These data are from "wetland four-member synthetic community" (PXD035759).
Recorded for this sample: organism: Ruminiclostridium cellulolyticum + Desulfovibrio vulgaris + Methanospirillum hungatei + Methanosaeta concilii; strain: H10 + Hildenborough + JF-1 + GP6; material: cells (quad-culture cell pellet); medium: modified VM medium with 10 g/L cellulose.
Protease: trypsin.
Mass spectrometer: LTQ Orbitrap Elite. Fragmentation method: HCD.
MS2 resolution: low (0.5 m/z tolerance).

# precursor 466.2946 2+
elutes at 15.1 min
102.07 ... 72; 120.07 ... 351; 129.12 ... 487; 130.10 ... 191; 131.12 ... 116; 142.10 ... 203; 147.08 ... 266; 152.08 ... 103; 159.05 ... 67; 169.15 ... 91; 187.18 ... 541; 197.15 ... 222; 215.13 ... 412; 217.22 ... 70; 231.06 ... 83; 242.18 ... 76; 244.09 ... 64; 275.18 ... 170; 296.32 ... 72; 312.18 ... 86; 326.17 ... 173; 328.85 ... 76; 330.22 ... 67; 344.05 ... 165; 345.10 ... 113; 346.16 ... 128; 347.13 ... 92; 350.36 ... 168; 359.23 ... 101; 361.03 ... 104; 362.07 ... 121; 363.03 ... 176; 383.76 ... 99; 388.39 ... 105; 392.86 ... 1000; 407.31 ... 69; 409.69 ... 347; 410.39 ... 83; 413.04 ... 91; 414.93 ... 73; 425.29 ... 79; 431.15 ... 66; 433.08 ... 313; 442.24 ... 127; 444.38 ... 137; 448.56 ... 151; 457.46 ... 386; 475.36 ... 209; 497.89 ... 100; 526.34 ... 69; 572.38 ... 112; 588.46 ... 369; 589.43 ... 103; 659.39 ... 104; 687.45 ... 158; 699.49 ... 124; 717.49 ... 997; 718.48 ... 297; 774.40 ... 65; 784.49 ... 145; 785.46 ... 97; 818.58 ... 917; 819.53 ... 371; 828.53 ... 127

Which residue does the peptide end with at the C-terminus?
K (lysine).

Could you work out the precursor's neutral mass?
930.575 Da, obtained as 2 × (m/z − 1.00728).

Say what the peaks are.
147.08 y1 +K, 275.18 y2 +K, 388.39 y3 +L, 475.36 y4 +S, 588.46 y5 +L, 717.49 y6 +E, 359.23 y6++, 818.58 y7 +T, 409.69 y7++, 215.13 b2 +LT, 129.12 y1-H2O, 699.49 y6-H2O, 197.15 b2-H2O, 326.17 b3-H2O, 526.34 b5-H2O, 187.18 a2, 457.46 parent-H2O++, 589.43 y5 iso1, 718.48 y6 iso1, 819.53 y7 iso1

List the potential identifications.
{"LTELSLKK": 0.99}